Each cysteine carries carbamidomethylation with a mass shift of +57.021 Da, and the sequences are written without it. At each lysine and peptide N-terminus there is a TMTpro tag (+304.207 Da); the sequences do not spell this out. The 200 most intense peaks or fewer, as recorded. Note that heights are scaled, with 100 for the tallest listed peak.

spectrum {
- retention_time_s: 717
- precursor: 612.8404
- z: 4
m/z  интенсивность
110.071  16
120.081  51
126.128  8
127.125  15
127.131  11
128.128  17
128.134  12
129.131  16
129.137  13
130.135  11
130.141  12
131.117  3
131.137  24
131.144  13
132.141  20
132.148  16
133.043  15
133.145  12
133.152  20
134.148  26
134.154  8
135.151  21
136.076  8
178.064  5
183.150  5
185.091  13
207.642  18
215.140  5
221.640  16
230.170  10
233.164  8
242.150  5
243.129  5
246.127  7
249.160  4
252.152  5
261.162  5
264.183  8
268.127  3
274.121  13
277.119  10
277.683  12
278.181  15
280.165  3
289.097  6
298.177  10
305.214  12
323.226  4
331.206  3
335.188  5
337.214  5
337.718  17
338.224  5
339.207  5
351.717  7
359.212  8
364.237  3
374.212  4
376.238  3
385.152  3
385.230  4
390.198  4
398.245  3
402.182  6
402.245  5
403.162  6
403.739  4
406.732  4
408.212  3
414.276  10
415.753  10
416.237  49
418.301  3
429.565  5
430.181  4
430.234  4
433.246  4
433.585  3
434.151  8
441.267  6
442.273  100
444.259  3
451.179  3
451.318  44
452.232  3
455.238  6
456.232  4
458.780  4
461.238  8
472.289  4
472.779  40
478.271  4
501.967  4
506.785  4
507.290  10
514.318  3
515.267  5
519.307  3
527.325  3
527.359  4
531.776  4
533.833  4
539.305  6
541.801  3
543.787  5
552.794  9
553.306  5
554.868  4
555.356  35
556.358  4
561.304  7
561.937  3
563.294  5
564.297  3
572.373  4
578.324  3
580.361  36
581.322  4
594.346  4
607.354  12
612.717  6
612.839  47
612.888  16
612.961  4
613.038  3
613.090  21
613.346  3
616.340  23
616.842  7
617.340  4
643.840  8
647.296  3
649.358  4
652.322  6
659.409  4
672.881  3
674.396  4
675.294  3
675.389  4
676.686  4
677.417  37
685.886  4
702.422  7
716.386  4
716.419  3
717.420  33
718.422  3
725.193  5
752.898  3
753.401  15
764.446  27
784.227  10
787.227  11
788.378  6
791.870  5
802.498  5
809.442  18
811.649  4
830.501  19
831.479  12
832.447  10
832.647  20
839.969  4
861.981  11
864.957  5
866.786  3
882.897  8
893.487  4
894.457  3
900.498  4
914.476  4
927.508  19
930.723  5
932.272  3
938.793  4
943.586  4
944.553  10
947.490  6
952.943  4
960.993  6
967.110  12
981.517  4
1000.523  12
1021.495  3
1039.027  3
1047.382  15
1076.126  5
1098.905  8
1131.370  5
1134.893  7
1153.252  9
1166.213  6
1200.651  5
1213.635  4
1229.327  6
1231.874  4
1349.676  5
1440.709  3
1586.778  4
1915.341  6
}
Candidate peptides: {"HLFELCICQILHEK": 0.99}
Modified residues: only the fixed ones; Chemical formula: C98[13C]14H180N24[15N]4O28S2; Intensity explained: 55%; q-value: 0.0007; Protein match: ATP-binding cassette sub-family C member 4 (ABCC4, O15439); Protein's organism: Homo sapiens; Measured neutral mass: 2447.332 Da; Residues the ladder does not order: C8-Q9
What each peak is:
110.07 → Imm-H
120.08 → Imm-F
126.13 → reporter ion
127.13 → reporter ion
127.13 → reporter ion
128.13 → reporter ion
128.13 → reporter ion
129.13 → reporter ion
129.14 → reporter ion
130.14 → reporter ion
130.14 → reporter ion
131.14 → reporter ion
131.14 → reporter ion
132.14 → reporter ion
132.15 → reporter ion
133.04 → Imm-C(cam)
133.15 → reporter ion
133.15 → reporter ion
134.15 → reporter ion
134.15 → reporter ion
135.15 → reporter ion
221.64 → b1^2
242.15 → int. QI
246.13 → int. LC-CO
274.12 → int. LC
277.12 → int. FE
278.18 → b2^2
289.10 → int. CQ
305.21 → intact tag
351.72 → b3^2
359.21 → y3^2
385.15 → int. ELC-H2O
390.20 → int. LFE
402.18 → int. ICQ
403.16 → int. ELC
414.28 → a1
415.75 → y4^2
416.24 → b4^2
434.15 → int. CIC
442.27 → b1
451.32 → y1
472.29 → y5^2
472.78 → b5^2
527.33 → y6-H2O^2
527.36 → a2
543.79 → b6-H2O^2
552.79 → b6^2
555.36 → b2
556.36 → b2 13C
580.36 → y2
612.84 → parent^4
616.34 → y7^2
616.84 → y7^2 13C
617.34 → y7^2 13C2
672.88 → y8^2
702.42 → b3
717.42 → y3
718.42 → y3 13C
752.90 → y9^2
809.44 → y10^2
830.50 → y4
831.48 → b4
864.96 → y11-H2O^2
943.59 → y5
944.55 → b5
947.49 → y12^2

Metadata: Sample origin: Homo sapiens. Sample details: run type: fraction series; material: spinal cord tissue; extract: high-pH reversed-phase peptide fraction; fraction: 23. Proteolytic enzyme: trypsin. The spectra come from Orbitrap Astral, and fragmentation was by HCD.